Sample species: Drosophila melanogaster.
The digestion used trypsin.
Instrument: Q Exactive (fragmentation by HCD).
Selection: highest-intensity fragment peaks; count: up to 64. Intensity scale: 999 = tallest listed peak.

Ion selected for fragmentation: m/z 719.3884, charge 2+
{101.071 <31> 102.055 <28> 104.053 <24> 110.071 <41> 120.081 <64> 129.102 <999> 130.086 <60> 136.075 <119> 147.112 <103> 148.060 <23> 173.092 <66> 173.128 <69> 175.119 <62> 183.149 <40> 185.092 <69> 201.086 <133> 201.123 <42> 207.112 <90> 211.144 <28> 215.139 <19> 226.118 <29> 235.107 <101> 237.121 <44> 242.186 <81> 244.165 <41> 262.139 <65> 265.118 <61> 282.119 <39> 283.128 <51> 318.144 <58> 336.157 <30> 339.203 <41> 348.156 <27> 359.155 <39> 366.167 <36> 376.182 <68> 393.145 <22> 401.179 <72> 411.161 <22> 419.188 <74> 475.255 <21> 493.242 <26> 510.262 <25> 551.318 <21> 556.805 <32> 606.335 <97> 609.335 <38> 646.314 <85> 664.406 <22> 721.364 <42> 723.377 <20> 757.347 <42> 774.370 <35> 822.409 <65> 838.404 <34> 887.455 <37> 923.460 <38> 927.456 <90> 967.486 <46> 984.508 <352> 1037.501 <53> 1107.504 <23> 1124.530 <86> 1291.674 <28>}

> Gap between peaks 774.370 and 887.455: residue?
The residue mass of leucine or isoleucine (L/I) is 113.084, which matches the gap of 113.085.

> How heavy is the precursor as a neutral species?
1436.762 Da, calculated as (m/z − 1.00728) × 2.

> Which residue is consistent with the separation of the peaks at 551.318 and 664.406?
The difference is 113.088, which corresponds to leucine or isoleucine (L/I), residue mass 113.084.

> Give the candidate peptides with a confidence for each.
(pyro)-QTLKPLQGNVNDK - 99%

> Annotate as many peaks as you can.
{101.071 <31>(imm Q) 102.055 <28>(unknown) 104.053 <24>(unknown) 110.071 <41>(unknown) 120.081 <64>(unknown) 129.102 <999>(y1-H2O) 130.086 <60>(y1-NH3) 136.075 <119>(unknown) 147.112 <103>(y1) 148.060 <23>(unknown) 173.092 <66>(unknown) 173.128 <69>(unknown) 175.119 <62>(unknown) 183.149 <40>(unknown) 185.092 <69>(a2) 201.086 <133>(unknown) 201.123 <42>(unknown) 207.112 <90>(unknown) 211.144 <28>(unknown) 215.139 <19>(unknown) 226.118 <29>(unknown) 235.107 <101>(unknown) 237.121 <44>(unknown) 242.186 <81>(unknown) 244.165 <41>(unknown) 262.139 <65>(y2) 265.118 <61>(unknown) 282.119 <39>(unknown) 283.128 <51>(unknown) 318.144 <58>(unknown) 336.157 <30>(unknown) 339.203 <41>(int(PLQ)) 348.156 <27>(unknown) 359.155 <39>(y3-NH3) 366.167 <36>(unknown) 376.182 <68>(y3) 393.145 <22>(unknown) 401.179 <72>(unknown) 411.161 <22>(unknown) 419.188 <74>(unknown) 475.255 <21>(y4) 493.242 <26>(unknown) 510.262 <25>(int(PLQGN)) 551.318 <21>(b5) 556.805 <32>(y10^2) 606.335 <97>(unknown) 609.335 <38>(int(PLQGNV)) 646.314 <85>(y6) 664.406 <22>(b6) 721.364 <42>(unknown) 723.377 <20>(unknown) 757.347 <42>(y7-NH3) 774.370 <35>(y7) 822.409 <65>(unknown) 838.404 <34>(unknown) 887.455 <37>(y8) 923.460 <38>(unknown) 927.456 <90>(unknown) 967.486 <46>(y9-NH3) 984.508 <352>(y9) 1037.501 <53>(unknown) 1107.504 <23>(unknown) 1124.530 <86>(unknown) 1291.674 <28>(unknown)}

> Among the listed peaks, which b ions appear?
b5 and b6.